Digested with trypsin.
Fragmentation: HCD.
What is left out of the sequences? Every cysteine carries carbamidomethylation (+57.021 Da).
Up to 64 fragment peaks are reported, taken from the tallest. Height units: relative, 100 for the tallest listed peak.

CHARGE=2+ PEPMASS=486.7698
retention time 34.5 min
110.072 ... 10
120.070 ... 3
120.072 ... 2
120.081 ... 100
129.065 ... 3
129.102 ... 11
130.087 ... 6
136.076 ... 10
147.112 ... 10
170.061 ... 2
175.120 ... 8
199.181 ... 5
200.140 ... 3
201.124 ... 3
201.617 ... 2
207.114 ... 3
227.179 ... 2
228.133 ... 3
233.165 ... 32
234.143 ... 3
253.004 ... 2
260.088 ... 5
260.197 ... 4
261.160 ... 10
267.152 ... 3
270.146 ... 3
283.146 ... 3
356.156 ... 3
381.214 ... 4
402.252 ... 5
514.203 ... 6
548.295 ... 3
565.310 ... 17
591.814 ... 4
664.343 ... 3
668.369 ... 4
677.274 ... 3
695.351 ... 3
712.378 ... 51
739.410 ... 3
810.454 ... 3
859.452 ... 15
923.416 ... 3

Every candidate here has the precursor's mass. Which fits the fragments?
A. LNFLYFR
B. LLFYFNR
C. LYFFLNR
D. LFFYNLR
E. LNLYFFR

Candidate D, LFFYNLR.

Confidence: 0.98
Peaks accounted for: 120.081 = immonium F; 712.378 = y_5; 233.165 = a_2; 565.310 = y_4; 859.452 = y_6; 261.160 = b_2; 136.076 = immonium Y; 175.120 = y_1; 402.252 = y_3; 695.351 = y_5-NH3; 200.140 = int(NL-CO); 228.133 = int(NL)